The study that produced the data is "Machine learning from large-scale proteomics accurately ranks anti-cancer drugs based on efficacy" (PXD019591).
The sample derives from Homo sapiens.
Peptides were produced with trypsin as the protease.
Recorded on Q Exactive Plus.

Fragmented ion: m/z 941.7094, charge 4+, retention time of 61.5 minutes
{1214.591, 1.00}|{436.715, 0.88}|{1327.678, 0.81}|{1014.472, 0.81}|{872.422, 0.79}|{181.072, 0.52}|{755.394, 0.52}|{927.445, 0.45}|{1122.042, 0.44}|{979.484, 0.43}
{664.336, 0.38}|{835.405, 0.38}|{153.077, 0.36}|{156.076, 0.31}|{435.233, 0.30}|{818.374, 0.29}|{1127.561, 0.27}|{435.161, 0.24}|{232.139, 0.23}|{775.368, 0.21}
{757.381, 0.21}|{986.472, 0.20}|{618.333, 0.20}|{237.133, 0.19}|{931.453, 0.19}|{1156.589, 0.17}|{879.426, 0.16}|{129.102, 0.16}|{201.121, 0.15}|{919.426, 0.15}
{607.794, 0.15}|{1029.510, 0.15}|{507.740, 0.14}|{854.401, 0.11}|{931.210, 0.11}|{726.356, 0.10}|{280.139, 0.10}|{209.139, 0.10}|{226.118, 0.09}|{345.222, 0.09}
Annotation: y2 232.139, y3 345.222, y5 618.333, y6 755.394, y8 927.445, y9 1014.472, y9++ 507.740, y10 1127.561, y11 1214.591, y11++ 607.794, y12 1327.678, y12++ 664.336, y14++ 757.381, y16++ 879.426, y18++ 979.484, y21++ 1122.042, b1 181.072, b2 280.139, b8 835.405, b17++ 854.401, b8-NH3 818.374, b9-NH3 919.426, a1 153.077, VT internal 201.121
Match: [Carbamyl]-HVGDLGNVTADKDGVADVSIEDSVISLSGDHC[Carbamidomethyl]IIGR (very weak)